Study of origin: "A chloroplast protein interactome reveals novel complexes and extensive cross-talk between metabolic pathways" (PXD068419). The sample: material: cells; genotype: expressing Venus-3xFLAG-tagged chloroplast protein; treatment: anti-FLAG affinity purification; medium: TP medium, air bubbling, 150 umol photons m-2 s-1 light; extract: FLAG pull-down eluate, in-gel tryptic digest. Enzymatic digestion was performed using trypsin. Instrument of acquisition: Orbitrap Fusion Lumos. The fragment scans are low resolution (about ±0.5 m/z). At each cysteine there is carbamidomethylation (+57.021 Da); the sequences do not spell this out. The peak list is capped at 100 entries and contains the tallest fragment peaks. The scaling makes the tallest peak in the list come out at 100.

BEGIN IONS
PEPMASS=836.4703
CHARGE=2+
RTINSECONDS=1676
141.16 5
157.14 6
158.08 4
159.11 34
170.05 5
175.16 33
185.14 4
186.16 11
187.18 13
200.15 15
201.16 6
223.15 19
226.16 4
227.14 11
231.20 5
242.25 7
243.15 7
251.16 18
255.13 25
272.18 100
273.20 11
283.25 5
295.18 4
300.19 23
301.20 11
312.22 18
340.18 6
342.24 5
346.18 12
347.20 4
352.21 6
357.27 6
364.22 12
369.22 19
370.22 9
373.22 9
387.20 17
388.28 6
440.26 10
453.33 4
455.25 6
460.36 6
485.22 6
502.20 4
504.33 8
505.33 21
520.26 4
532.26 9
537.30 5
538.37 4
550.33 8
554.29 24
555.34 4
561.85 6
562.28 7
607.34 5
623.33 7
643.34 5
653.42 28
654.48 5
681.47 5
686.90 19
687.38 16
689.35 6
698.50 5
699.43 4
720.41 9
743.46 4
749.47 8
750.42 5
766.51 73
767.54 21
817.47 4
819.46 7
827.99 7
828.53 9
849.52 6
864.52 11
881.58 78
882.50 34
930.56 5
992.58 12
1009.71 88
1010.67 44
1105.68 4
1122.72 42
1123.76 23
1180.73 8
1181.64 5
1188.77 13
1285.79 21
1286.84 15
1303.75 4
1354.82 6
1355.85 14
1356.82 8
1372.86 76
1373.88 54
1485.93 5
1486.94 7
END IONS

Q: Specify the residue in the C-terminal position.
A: R (arginine).

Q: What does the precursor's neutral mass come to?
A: 1670.926 Da, the result of (m/z minus 1.00728) times 2.

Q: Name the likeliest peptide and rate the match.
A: WISYLKDLVNKHR
ID confidence: very strong

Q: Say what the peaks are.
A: 157.14 -> y1-18 | 175.16 -> y1 | 272.18 -> a2 | 295.18 -> y2-17 | 300.19 -> b2 | 312.22 -> y2 | 369.22 -> b3-18 | 387.20 -> b3 | 388.28 -> b3 iso1 | 440.26 -> y3 | 505.33 -> y8^2 | 532.26 -> b4-18 | 537.30 -> y4-17 | 550.33 -> b4 | 554.29 -> y4 | 555.34 -> y4 iso1 | 561.85 -> y9^2 | 653.42 -> y5 | 654.48 -> y5 iso1 | 686.90 -> y11^2 | 743.46 -> y12^2 | 749.47 -> y6-17 or b12^2 | 766.51 -> y6 | 767.54 -> y6 iso1 | 864.52 -> y7-17 | 881.58 -> y7 | 882.50 -> y7 iso1 | 992.58 -> y8-17 | 1009.71 -> y8 | 1010.67 -> y8 iso1 | 1105.68 -> y9-17 | 1122.72 -> y9 | 1123.76 -> y9 iso1 | 1285.79 -> y10 | 1286.84 -> y10 iso1 | 1354.82 -> y11-18 | 1355.85 -> y11-17 | 1356.82 -> y11-17 iso1 | 1372.86 -> y11 | 1373.88 -> y11 iso1 | 1485.93 -> y12

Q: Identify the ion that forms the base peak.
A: That's a2 at m/z 272.18, in other words the first 2 residues (WI), charge 1+, minus CO.

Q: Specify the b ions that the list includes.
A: b2, b3 and b4.